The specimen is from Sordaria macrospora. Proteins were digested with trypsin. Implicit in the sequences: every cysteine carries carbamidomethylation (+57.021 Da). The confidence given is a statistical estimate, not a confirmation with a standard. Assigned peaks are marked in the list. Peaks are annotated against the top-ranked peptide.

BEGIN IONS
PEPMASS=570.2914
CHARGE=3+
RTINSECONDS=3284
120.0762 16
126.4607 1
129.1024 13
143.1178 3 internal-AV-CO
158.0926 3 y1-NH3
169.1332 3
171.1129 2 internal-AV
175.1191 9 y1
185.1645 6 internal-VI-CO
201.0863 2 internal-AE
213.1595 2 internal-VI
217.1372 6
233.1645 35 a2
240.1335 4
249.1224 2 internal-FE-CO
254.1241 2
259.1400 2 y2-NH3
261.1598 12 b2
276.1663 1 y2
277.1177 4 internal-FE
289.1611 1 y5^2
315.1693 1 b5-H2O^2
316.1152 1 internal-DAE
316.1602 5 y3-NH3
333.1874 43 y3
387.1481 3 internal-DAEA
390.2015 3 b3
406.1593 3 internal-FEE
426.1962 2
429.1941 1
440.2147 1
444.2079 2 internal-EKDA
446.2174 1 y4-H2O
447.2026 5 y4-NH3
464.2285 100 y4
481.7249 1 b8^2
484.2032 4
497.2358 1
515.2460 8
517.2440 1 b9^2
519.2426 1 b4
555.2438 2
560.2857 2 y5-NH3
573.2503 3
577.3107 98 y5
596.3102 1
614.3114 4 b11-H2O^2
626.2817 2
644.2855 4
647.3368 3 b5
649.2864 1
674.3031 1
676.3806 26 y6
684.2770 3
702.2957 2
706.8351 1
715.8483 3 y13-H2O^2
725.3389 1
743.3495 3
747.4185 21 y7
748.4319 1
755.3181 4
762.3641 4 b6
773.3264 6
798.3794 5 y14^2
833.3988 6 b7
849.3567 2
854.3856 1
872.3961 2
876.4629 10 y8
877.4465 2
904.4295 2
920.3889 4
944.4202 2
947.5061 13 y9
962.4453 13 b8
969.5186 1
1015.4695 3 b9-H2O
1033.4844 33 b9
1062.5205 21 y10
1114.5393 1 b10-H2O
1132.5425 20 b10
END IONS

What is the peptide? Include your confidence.
LFEEKDAEAVIMGTR - 0.99

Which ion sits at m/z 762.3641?
m/z 762.3641 is assigned as b6, that is, the first 6 residues (LFEEKD), charge 1+.